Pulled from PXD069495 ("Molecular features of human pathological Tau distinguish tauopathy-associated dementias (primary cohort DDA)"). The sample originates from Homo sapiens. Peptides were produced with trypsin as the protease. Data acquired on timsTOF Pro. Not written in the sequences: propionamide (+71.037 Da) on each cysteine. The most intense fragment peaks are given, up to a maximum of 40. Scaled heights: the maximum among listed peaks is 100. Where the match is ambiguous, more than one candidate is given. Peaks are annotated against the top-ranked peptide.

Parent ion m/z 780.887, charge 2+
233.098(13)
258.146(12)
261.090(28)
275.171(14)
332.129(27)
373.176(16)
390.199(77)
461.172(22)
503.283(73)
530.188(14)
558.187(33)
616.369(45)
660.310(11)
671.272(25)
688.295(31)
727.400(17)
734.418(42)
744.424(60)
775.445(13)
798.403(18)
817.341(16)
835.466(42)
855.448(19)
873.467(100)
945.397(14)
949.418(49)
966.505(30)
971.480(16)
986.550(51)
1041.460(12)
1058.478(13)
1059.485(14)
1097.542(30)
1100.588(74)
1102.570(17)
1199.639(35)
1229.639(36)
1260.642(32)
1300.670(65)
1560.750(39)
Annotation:
275.171  y2
390.199  y3
503.283  y4
616.369  y5
744.424  y6
873.467  y7
986.550  y8
1100.588  y9
1229.639  y10
1300.670  y11
261.090  b2
332.129  b3
461.172  b4
688.295  b6
817.341  b7
945.397  b8
1058.478  b9
258.146  y2-NH3
373.176  y3-NH3
727.400  y6-NH3
855.448  y7-H2O
558.187  b5-NH3
671.272  b6-NH3
1041.460  b9-NH3
233.098  a2
1560.750  parent
1059.485  b9 iso1
Leading candidate: MEAENLEQLIDQK - 0.99
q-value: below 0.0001
Species: Homo sapiens
Neutral mass: 1559.759 Da
Stretches of unproven order: M1-E2, Q12-K13